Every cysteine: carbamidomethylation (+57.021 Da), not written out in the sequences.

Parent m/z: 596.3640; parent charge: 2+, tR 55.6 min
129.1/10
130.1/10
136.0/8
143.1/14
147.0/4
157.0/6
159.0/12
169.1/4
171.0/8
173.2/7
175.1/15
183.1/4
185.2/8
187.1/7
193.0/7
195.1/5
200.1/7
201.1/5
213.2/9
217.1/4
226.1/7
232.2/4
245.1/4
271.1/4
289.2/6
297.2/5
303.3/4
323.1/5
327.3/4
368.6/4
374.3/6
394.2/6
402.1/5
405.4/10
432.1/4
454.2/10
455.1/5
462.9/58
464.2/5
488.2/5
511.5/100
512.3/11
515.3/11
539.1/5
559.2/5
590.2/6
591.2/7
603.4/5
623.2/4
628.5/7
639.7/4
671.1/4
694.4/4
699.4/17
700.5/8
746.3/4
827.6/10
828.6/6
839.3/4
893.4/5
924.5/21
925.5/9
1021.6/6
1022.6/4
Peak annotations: y1 +R = 175.1; y2 +N = 289.2; y3 +I = 402.1; y4 +L = 515.3; y5 +L = 628.5; y6 +A = 699.4; y7 +Q = 827.6; y8 +P = 924.5; y8^2 = 462.9; y9 +P = 1021.6; y9^2 = 511.5; b2 +AV = 171.0; y1-H2O = 157.0; y2-H2O = 271.1; a2 = 143.1; y6 13C = 700.5; y7 13C = 828.6; y8 13C = 925.5; y9 13C = 1022.6
Best candidate: AVPPQALLINR (confidence 0.99)
Mods: none
Formula: C54H94N16O14
Mass error: -0.1 ppm
Explained intensity: 54%
Bonds covered: 9 of 10
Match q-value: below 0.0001
Taxon: Mycolicibacterium smegmatis
Measured neutral mass: 1190.713 Da

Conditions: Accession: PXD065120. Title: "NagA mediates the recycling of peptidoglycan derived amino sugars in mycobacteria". The sample comes from Mycolicibacterium smegmatis. Sample conditions: material: whole cells; medium: Middlebrook 7H9; time: mid-exponential phase (OD600 0.8); genotype: nagA deletion mutant. Digest: trypsin. Instrument | Orbitrap Fusion. Low-resolution MS/MS; allow 0.5 m/z on fragment masses.